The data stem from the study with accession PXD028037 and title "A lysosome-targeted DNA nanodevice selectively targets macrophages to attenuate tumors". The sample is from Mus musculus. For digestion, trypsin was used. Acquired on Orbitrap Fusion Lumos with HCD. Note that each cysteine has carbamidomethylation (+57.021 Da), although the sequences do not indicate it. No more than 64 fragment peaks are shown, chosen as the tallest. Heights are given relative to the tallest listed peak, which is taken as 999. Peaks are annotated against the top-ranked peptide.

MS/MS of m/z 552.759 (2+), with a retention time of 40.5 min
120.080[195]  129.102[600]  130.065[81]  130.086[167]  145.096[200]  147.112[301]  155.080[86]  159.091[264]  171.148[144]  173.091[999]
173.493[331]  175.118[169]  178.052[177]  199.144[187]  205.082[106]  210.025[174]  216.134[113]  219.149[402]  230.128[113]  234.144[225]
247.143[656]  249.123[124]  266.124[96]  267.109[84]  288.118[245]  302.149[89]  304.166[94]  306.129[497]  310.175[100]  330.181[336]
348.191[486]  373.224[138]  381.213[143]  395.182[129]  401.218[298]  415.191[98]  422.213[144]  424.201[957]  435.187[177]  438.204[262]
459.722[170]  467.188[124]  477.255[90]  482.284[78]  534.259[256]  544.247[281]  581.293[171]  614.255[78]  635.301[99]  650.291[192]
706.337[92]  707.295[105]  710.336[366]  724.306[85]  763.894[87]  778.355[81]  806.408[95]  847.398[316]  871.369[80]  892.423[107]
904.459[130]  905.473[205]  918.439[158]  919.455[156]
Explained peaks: 147.112 (y1); 234.144 (y2); 381.213 (y3); 581.293 (y5); 710.336 (y6); 847.398 (y7); 424.201 (y7++); 918.439 (y8); 459.722 (y8++); 395.182 (b3); 724.306 (b6); 871.369 (b7); 129.102 (y1-H2O); 130.086 (y1-NH3); 216.134 (y2-H2O); 415.191 (y7-H2O++); 230.128 (a2); 544.247 (parent-NH3++); 435.187 (internal-AEFS); 467.188 (internal-HEAE); 120.080 (imm. F); 159.091 (imm. W)
Suggested sequence: WAHEAEFSK (secure, 99%)
Calculated monoisotopic mass: 1103.5036 Da | Intensity explained: 38% | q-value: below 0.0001 | Source protein: Diacylglycerol lipase-beta (Daglb, Q91WC9) | Protein positions: 619-627 | Observed mass: 1103.503 Da | Order not shown by the fragments: A5-E6